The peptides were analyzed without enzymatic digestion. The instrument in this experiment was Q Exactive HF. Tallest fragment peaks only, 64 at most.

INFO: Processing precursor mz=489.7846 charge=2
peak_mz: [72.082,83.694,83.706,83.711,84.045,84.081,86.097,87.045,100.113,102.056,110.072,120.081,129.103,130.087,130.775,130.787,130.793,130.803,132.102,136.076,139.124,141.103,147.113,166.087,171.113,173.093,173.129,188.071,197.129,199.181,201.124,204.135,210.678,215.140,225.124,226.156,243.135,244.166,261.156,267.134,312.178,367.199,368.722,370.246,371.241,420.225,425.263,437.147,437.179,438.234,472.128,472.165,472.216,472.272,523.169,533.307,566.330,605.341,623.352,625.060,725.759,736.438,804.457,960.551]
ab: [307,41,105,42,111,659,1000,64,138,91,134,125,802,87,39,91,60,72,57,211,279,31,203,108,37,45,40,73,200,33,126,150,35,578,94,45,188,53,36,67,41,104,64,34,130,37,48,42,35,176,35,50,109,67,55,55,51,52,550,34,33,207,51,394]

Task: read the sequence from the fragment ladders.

A precursor at m/z 489.7846 with charge 2+ means a neutral mass of 977.555 Da.

y ions read from the C-terminal end; the starting point is water plus a proton (19.018):
y1 147.113: +128.095 = K
y2 204.135: +57.022 = G
y3 367.199: +163.064 = Y
y4 438.234: +71.035 = A
y5 566.330: +128.096 = K
y6 623.352: +57.022 = G
y7 736.438: +113.086 = L/I
How far from the last y ion to MH+? 242.12 = a gap, perhaps E + L/I, or K + N

Sequence with mass gaps: [242.12]LGKAYGK. Read L as L or I.

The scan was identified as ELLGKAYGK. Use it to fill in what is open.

EL weighs 242.127, for the gap of 242.12.
Its calculated mass is 977.555 Da, and the precursor gives 977.555.

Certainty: 99%
Peak labels:
86.10: imm. L/I
129.10: y1-H2O
84.08: imm. K-NH3
215.14: a2
623.35: y6
136.08: imm. Y
736.44: y7
147.11: y1
243.14: b2
438.23: y4
204.14: y2
84.05: imm. E-H2O
367.20: y3
225.12: b2-H2O
102.06: a1
130.09: y1-NH3
368.72: y7(2+)
566.33: y5
425.26: y8(2+)
312.18: y6(2+)
171.11: internal LG
420.23: y4-H2O
370.25: internal LGKA